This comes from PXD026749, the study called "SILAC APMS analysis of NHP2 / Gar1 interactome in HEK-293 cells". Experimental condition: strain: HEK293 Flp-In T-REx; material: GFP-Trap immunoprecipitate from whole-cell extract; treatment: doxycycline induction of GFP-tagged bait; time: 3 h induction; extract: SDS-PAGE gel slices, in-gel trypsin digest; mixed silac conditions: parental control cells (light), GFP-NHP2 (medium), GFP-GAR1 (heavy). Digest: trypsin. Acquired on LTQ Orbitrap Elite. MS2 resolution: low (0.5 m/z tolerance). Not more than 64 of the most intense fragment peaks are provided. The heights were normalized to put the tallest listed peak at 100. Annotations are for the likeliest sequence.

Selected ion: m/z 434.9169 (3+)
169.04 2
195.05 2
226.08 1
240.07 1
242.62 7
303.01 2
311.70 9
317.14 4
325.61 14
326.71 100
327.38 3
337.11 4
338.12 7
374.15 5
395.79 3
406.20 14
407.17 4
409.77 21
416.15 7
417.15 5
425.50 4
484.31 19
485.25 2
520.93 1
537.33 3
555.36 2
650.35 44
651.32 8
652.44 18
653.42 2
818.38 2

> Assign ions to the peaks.
325.61 y6^2, 484.31 b3 +R[Label:13C(6)15N(4)]WM, 242.62 b3^2, 555.36 b4 +A, 537.33 b4-H2O, 485.25 b3 M+1

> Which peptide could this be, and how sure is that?
R[Label:13C(6)15N(4)]WMAVLGR[Label:13C(6)15N(4)]AGR[Label:13C(6)15N(4)]
Estimated confidence: very likely

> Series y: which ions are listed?
y6.

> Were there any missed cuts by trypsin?
None were missed.

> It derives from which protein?
FYVE, RhoGEF and PH domain-containing protein 1 (FGD1, P98174), residues 911 to 921.

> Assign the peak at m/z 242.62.
The annotation at m/z 242.62 is b3^2, which stands for the first 3 residues (RWM), charge 2+.